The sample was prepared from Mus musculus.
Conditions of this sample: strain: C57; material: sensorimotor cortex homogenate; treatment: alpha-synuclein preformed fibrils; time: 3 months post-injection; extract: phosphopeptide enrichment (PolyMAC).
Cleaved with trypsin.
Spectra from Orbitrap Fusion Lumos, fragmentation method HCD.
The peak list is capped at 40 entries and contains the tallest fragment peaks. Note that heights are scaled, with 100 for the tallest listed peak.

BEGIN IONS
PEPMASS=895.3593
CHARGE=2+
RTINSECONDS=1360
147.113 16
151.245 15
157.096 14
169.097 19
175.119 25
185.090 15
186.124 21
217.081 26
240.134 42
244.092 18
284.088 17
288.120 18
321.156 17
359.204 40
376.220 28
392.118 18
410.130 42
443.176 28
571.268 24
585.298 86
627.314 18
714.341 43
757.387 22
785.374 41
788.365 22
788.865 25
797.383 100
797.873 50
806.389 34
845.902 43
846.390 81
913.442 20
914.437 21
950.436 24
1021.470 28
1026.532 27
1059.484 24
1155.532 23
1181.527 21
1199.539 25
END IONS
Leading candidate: KGS[Phospho]S[Phospho]DELQAEPEPSR (confidence 99%)
Modifications: phosphorylation on S3 and phosphorylation on S4 | Theoretical neutral mass: 1788.6969 Da | Error: +4.0 ppm | Explained intensity: 26% | Cleavages seen: 8 of 14 | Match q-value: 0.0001 | From protein: Discs large MAGUK scaffold protein 1 (Dlg1, D3Z3B8) | Species: Mus musculus | Precursor neutral mass: 1788.704 Da | Residues whose order the peaks leave open: K1-G2, S3-E6, P11-E12, P13-S14
Fragment matches:
585.298: y5
714.341: y6
785.374: y7
359.204: y3
1026.532: y9
175.119: y1
186.124: b2
913.442: y8
169.097: b2-NH3